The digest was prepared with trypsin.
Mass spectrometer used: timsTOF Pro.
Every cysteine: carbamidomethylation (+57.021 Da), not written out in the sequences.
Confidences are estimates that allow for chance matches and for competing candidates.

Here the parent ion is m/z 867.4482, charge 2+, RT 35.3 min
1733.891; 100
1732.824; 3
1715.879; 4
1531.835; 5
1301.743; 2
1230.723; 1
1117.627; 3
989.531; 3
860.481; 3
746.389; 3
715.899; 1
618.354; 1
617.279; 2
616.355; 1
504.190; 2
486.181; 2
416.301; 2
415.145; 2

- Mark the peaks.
  416.301 [y3], 618.354 [y5], 860.481 [y7], 989.531 [y8], 1117.627 [y9], 1230.723 [y10], 1301.743 [y11], 715.899 [y12++], 1531.835 [y13], 504.190 [b5], 617.279 [b6], 415.145 [b4-H2O], 486.181 [b5-H2O], 1733.891 [p]

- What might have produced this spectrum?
  1. SDTEALKELESDLKR, very strong, 99%

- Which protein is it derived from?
  ATP-dependent clp protease ATP-binding subunit ClpA (clpA, A0A0H3C9D6), residues 456 to 470.

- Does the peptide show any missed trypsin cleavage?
  2 found, after K7 and K14.

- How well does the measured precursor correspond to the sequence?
  -1.4 ppm, based on a calculated m/z of 867.4494.